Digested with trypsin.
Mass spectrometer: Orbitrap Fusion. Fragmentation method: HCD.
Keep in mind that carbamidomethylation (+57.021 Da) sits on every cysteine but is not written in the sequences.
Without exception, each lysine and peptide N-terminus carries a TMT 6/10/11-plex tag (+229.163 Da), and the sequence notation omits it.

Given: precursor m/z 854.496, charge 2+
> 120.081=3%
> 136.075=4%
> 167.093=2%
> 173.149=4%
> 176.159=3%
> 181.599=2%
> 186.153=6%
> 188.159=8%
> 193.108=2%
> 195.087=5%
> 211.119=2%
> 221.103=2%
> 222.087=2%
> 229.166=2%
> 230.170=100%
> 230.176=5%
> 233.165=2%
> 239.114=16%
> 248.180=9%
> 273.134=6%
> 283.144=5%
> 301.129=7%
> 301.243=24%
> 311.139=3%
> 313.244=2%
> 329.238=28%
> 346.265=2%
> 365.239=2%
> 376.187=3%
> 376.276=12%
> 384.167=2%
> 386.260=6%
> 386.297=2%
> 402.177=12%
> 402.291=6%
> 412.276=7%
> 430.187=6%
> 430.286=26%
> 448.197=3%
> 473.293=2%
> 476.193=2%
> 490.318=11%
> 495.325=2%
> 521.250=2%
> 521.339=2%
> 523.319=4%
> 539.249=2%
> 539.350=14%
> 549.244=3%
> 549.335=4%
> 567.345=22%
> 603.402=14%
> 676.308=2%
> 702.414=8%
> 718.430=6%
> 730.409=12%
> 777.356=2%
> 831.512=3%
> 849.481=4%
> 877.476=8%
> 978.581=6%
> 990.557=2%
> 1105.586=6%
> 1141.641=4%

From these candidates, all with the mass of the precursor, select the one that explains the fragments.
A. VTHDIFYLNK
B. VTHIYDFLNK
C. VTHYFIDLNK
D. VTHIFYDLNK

Best fit: C
Matched ions (b and y): 8 for A, 8 for B, 14 for C and 10 for D.

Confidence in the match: very strong
Matched peaks: 120.081 -> Imm-F | 136.075 -> Imm-Y | 211.119 -> int. TH-CO | 221.103 -> int. TH-H2O | 230.170 -> tag ion | 239.114 -> int. TH | 273.134 -> int. HY-CO | 283.144 -> int. YF-CO | 301.129 -> int. HY | 301.243 -> a1 | 311.139 -> int. YF | 329.238 -> b1 | 376.187 -> int. FID | 376.276 -> y1 | 384.167 -> int. THY-H2O | 402.177 -> int. THY | 402.291 -> a2 | 412.276 -> b2-H2O | 430.286 -> b2 | 448.197 -> int. HYF | 473.293 -> y2-NH3 | 490.318 -> y2 | 539.249 -> int. YFID | 539.350 -> a3 | 549.244 -> int. THYF | 549.335 -> b3-H2O | 567.345 -> b3 | 603.402 -> y3 | 702.414 -> a4 | 718.430 -> y4 | 730.409 -> b4 | 831.512 -> y5 | 849.481 -> a5 | 877.476 -> b5 | 978.581 -> y6 | 990.557 -> b6 | 1105.586 -> b7 | 1141.641 -> y7